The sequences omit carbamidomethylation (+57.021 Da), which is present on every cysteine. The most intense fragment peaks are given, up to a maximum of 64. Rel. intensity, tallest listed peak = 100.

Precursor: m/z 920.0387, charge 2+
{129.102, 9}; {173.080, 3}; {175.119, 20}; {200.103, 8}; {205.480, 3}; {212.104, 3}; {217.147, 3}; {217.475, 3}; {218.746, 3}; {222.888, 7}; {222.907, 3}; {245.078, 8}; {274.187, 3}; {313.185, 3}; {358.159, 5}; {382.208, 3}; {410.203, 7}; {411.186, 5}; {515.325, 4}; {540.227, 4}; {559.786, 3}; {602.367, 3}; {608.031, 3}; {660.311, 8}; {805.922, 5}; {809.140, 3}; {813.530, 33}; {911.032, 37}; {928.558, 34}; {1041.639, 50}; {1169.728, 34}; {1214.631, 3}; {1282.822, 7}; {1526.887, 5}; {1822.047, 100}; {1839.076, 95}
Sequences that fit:
- QALDELKIDGKIQLVR (very high, 99%)
PTMs: none | Elemental formula: C81H143N23O25 | Intensity explained: 68% | Species: Nitrososphaera viennensis | Measured neutral mass: 1838.063 Da | Order not shown by the fragments: Q1-A2, D4-E5, G10-I12, Q13-L14
Ion assignments:
y1+ +R: 175.12
y2+ +V: 274.19
y4+ +QL: 515.33
y7+ +GKI: 813.53
y8+ +D: 928.56
y9+ +I: 1041.64
y10+ +K: 1169.73
y11+ +L: 1282.82
y13+ +DE: 1526.89
b2+ +QA: 200.10
b3+ +L: 313.19
b4-H2O+: 410.20
b4-NH3+: 411.19
b5-NH3+: 540.23
prec-H2O++: 911.03
prec+: 1839.08
int. DE: 245.08
int. LDE: 358.16

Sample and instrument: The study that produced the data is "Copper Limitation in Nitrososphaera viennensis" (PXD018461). Sample origin: Nitrososphaera viennensis EN76. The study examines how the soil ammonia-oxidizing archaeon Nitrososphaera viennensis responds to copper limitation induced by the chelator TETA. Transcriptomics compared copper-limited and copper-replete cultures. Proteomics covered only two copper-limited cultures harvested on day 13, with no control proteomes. Recorded for this sample: strain: EN76; material: cells; treatment: copper limitation (TETA chelator); time: 13 days; extract: TRIzol protein extract. Digestion enzyme: trypsin. Mass spectrometer used: Q Exactive Plus. Charge deconvolution was applied to those fragments whose charge was readable.